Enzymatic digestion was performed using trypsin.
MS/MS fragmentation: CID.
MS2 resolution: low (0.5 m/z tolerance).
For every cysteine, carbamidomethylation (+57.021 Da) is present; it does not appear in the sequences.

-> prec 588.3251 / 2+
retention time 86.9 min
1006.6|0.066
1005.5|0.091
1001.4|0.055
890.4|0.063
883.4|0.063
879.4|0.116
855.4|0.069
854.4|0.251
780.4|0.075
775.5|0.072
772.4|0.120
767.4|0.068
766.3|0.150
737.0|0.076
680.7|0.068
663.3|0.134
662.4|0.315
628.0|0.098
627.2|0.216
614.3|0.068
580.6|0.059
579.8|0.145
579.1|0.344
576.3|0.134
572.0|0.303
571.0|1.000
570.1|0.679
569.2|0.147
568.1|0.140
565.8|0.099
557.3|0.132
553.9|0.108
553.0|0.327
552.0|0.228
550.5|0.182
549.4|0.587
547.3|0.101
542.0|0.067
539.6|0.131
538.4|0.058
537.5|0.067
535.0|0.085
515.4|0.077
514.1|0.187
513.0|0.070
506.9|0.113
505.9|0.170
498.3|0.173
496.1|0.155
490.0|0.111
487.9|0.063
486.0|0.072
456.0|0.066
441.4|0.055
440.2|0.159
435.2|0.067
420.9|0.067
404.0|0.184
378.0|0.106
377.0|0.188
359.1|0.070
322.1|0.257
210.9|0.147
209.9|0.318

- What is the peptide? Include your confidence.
  GLDDLINIFR (99%)

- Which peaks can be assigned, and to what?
  322.1	y2 +FR
435.2	y3 +I
549.4	y4 +N
662.4	y5 +I
775.5	y6 +L
890.4	y7 +D
1005.5	y8 +D
514.1	b5
627.2	b6 +I
854.4	b8 +NI
1001.4	b9 +F
496.1	b5-H2O
579.1	p-H2O++
550.5	y4 isotope
628.0	b6 isotope
663.3	y5 isotope
855.4	b8 isotope
1006.6	y8 isotope

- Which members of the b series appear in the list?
  b5, b6, b8 and b9.

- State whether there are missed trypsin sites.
  No missed cleavages.

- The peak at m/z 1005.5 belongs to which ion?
  For m/z 1005.5, the assignment is y8: the last 8 residues (DDLINIFR), charge 1+.

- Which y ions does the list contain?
  y2, y3, y4, y5, y6, y7 and y8.